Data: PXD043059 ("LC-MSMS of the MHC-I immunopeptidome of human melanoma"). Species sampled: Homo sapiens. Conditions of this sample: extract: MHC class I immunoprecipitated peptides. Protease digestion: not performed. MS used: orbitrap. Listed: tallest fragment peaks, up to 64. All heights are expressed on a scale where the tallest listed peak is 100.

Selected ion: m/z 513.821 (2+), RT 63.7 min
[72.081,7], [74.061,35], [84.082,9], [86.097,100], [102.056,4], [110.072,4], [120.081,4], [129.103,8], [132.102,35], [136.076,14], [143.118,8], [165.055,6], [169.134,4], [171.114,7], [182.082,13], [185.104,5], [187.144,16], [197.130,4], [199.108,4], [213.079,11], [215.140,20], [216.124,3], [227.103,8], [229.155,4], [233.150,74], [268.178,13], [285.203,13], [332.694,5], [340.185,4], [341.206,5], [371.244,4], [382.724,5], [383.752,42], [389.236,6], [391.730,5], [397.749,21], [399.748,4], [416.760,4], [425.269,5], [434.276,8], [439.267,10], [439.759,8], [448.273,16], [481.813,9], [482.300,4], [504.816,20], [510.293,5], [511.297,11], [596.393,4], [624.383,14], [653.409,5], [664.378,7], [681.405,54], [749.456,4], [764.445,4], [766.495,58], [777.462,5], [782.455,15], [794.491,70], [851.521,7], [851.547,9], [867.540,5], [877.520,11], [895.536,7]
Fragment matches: 132.102 y1 +L, 233.150 y2 +T, 285.203 b2 +KR, 511.297 b4 +PE, 624.383 b5 +L, 681.405 b6 +G, 341.206 b6++, 794.491 b7 +L, 397.749 b7++, 895.536 b8 +T, 448.273 b8++, 215.140 y2-H2O, 268.178 b2-NH3, 664.378 b6-NH3, 332.694 b6-NH3++, 777.462 b7-NH3, 389.236 b7-NH3++, 877.520 b8-H2O, 439.267 b8-H2O++, 439.759 b8-NH3++, 596.393 a5, 653.409 a6, 766.495 a7, 867.540 a8, 504.816 precursor-H2O++, 143.118 int LG-CO, 171.114 int LG, 199.108 int PE-CO, 227.103 int PE, 340.185 int PEL, 510.293 int PELGL, 74.061 Imm-T, 84.082 Imm-K-NH3, 86.097 Imm-L/I, 102.056 Imm-E
Candidate sequences: {"KRPELGLTL": 0.99}
Modified residues: none
Calculated mass: 1025.6233 Da
Matched intensity: 75%
Bonds covered: 6 of 8
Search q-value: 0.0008
Source protein: Glycogenin-2 (GYG2, O15488)
Residues: 109-117
Species: Homo sapiens
Residues the ladder does not order: K1-R2, P3-E4